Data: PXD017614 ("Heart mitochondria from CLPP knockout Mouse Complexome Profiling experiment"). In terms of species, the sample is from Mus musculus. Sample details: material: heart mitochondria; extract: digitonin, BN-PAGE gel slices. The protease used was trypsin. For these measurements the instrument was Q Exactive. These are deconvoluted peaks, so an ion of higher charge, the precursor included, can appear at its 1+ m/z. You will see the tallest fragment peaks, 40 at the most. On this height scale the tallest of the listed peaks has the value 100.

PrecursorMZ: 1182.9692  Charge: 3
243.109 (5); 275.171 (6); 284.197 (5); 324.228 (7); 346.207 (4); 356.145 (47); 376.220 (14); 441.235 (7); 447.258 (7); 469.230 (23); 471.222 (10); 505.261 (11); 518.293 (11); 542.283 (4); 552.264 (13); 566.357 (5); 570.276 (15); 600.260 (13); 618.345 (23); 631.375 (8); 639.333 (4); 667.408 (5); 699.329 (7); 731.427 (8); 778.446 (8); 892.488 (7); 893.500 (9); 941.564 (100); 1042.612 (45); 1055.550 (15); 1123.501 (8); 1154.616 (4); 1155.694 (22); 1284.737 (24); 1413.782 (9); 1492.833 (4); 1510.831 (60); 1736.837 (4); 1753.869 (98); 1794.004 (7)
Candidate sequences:
- MWPPLLLLFLLLPAAHGAPHPAADLQENFPSK[Acetyl] - 35%
- QSFVLTTDEIIHQFGLPQTAFISIERGPFVR - 15%
- [Acetyl]-MWPPLLLLFLLLPAAHGAPHPAADLQENFPSK - 10%
- something else - 40%
Measured neutral mass: 3545.886 Da
Identified fragments, taking the likeliest candidate: -